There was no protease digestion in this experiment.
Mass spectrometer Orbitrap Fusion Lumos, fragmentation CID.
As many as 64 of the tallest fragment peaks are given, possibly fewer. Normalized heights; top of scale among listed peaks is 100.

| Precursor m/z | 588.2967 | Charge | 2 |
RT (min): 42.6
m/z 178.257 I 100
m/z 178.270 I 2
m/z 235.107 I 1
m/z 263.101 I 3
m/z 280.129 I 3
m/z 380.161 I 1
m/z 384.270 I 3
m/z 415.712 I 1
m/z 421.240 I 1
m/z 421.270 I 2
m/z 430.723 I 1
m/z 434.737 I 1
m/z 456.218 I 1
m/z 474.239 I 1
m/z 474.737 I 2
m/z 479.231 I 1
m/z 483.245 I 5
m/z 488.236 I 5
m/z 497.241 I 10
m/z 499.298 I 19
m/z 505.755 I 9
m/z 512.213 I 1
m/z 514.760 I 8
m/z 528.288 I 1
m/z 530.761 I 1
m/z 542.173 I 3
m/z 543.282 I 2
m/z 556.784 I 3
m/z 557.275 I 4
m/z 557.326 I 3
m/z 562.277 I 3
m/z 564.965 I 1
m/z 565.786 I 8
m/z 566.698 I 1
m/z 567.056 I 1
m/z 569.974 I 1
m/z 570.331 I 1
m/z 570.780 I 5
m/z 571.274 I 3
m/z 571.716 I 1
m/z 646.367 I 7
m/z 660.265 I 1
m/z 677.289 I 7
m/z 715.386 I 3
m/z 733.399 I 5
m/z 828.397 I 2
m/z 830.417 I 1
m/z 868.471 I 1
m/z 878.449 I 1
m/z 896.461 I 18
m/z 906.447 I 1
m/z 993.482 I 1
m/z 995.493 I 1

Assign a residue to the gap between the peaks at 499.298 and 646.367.
The gap comes to 147.069. The residue that fits is phenylalanine (F), residue mass 147.068.

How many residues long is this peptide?
Peptide length = 9 residues.

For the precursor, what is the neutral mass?
The neutral mass is 1174.579 Da, from (m/z − 1.00728) × 2.

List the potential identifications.
RVKDFSYNF, 99%

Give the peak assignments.
- 263.101: y2-NH3
- 280.129: y2
- 384.270: b3
- 497.241: b8-NH3^2+
- 499.298: b4
- 505.755: b8^2+
- 512.213: y4-H2O
- 646.367: b5
- 660.265: y5-NH3
- 677.289: y5
- 715.386: b6-H2O
- 733.399: b6
- 868.471: a7
- 878.449: b7-H2O
- 896.461: b7
- 993.482: b8-NH3

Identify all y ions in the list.
y2 and y5.

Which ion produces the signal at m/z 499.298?
m/z: 499.298 | Ion: b4 | Description: the first 4 residues (RVKD), charge 1+

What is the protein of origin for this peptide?
Toll-like receptor 4 (TLR4, O00206), residues 322 to 330.